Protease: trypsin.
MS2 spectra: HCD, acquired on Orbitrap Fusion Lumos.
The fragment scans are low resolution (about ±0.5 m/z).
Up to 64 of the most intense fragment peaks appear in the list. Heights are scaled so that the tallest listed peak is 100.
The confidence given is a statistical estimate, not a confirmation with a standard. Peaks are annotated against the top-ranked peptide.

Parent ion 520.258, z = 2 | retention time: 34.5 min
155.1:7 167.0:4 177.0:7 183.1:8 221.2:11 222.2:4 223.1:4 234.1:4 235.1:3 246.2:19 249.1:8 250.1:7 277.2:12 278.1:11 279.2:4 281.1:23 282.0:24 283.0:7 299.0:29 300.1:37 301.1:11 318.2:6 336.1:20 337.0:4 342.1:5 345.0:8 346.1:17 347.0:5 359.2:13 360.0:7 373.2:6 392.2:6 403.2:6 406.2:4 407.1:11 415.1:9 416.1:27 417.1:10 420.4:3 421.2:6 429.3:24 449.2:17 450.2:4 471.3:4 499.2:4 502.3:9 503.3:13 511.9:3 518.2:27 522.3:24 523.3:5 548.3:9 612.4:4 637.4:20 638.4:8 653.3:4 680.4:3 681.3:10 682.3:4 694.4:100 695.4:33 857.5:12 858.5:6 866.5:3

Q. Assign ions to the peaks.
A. a2 (155.1), b2 (183.1), y2 (246.2), a3 (318.2), b3 (346.1), y3 (359.2), b4 (403.2), y7++ (429.3), b5 (518.2), y4 (522.3), y4 isotope (523.3), y5 (637.4), y5 isotope (638.4), a6 (653.3), b6 (681.3), b6 isotope (682.3), y6 (694.4), y6 isotope (695.4), y7 (857.5), y7 isotope (858.5)

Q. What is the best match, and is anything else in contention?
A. [-17.0265]-QAYGDYLVK
Confidence: confident, 99%
Other candidates: none found

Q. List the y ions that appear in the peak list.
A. y2, y3, y4, y5, y6 and y7.

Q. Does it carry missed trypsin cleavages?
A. None were missed.